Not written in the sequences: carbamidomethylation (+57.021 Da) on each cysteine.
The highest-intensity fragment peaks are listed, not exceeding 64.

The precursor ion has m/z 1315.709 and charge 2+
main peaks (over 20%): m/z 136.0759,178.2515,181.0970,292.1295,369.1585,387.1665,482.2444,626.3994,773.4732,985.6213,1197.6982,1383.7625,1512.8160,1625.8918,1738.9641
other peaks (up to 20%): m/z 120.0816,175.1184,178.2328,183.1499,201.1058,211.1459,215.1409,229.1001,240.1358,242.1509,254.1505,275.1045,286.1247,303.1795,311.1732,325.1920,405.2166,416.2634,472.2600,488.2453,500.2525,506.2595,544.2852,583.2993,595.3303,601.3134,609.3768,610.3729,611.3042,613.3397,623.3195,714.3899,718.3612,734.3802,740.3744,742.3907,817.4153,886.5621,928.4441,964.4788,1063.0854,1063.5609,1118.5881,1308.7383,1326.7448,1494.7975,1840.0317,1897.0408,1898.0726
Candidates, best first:
1. YQLTPMGTIIEGEPDVLFPLLQR 0.90
Modified residues: none; Formula: C121H192N28O35S; Monoisotopic mass: 2629.3826 Da; Bond coverage: 18 of 22; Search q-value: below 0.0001; Precursor neutral mass: 2629.403 Da
Fragment assignments:
* 120.0816 = imm(F)
* 136.0759 = imm(Y)
* 175.1184 = y1+
* 183.1499 = internal-PL-CO
* 201.1058 = internal-PM-CO
* 211.1459 = internal-PL
* 215.1409 = internal-LT
* 229.1001 = internal-PM
* 242.1509 = internal-QL
* 275.1045 = b2-NH3+
* 286.1247 = internal-PMG
* 292.1295 = b2+
* 303.1795 = y2+
* 405.2166 = b3+
* 416.2634 = y3+
* 488.2453 = b4-H2O+
* 500.2525 = internal-PMGTI
* 506.2595 = b4+
* 609.3768 = y5-NH3+
* 613.3397 = internal-PMGTII
* 626.3994 = y5+
* 773.4732 = y6+
* 886.5621 = y7+
* 985.6213 = y8+
* 1063.0854 = y19++
* 1118.5881 = b10+
* 1197.6982 = y10+
* 1308.7383 = y11-H2O+
* 1326.7448 = y11+
* 1383.7625 = y12+
* 1494.7975 = y13-H2O+
* 1512.8160 = y13+
* 1625.8918 = y14+
* 1738.9641 = y15+
* 1840.0317 = y16+
* 1897.0408 = y17+

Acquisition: Source organism: Moorella thermoacetica ATCC 39073. Sample details: strain: ATCC 39073. Proteolytic enzyme: trypsin. The peptide ions were fragmented by HCD; the mass spectrometer was Orbitrap Fusion Lumos.